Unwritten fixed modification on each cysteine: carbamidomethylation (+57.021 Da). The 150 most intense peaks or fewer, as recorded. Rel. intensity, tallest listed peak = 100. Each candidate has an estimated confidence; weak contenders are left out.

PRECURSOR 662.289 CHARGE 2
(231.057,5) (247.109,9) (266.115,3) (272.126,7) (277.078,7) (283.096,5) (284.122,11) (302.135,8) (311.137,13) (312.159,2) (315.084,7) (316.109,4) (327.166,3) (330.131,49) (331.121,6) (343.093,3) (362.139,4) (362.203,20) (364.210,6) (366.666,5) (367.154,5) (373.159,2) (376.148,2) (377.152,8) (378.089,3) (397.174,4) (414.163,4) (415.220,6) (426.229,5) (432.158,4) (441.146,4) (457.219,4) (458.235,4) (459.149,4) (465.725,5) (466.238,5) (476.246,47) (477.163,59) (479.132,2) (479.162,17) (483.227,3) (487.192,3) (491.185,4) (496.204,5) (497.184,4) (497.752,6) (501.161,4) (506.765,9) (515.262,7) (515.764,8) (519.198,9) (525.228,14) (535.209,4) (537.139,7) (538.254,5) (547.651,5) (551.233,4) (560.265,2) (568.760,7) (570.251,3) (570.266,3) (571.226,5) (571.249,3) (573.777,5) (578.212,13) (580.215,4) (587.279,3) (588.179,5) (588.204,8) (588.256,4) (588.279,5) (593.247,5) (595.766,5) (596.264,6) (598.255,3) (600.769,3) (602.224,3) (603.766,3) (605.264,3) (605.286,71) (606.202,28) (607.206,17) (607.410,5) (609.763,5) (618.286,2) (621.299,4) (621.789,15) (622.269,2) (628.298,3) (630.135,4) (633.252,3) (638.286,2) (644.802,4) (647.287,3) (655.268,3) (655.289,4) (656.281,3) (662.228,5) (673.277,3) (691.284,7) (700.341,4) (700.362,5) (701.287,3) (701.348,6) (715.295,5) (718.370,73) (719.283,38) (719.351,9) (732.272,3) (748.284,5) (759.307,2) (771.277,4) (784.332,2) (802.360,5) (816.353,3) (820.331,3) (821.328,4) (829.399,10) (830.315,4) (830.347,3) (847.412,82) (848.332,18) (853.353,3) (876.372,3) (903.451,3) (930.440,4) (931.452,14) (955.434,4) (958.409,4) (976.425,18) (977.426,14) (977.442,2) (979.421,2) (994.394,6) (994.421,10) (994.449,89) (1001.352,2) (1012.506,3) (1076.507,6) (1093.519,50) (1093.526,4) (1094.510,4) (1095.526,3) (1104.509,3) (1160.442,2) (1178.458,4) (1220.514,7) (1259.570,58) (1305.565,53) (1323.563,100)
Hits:
1. DDVM[Oxidation]ELENTNK - very strong, 99%
Molecular formula: C52H86N14O24S | Monoisotopic mass: 1322.5660 Da | Bonds covered: 7 of 10 | Protein: Low-affinity phosphate transporter PHO91 (PHO91, P27514)
Fragment assignments: 362.203 = y3; 476.246 = y4; 605.286 = y5; 718.370 = y6; 847.412 = y7; 994.449 = y8; 1093.519 = y9; 231.057 = b2; 330.131 = b3; 477.163 = b4; 606.202 = b5; 719.283 = b6; 848.332 = b7; 458.235 = y4-H2O; 587.279 = y5-H2O; 588.256 = y5-NH3; 700.362 = y6-H2O; 701.348 = y6-NH3; 829.399 = y7-H2O; 538.254 = y9-H2O++; 595.766 = y10-H2O++; 596.264 = y10-NH3++; 459.149 = b4-H2O; 655.289 = b6-CH4SO; 701.287 = b6-H2O; 784.332 = b7-CH4SO; 830.315 = b7-H2O; 1160.442 = b10-NH3; 302.135 = a3; 578.212 = a5; 1323.563 = precursor; 247.109 = int VM[Oxidation]; 362.139 = int DVM[Oxidation]; 607.206 = b5 iso1

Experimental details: In terms of species, the sample is from Saccharomyces cerevisiae. The sample: strain: BY4741; material: isolated vacuoles; genotype: wild type; time: stationary phase. For digestion, trypsin was used.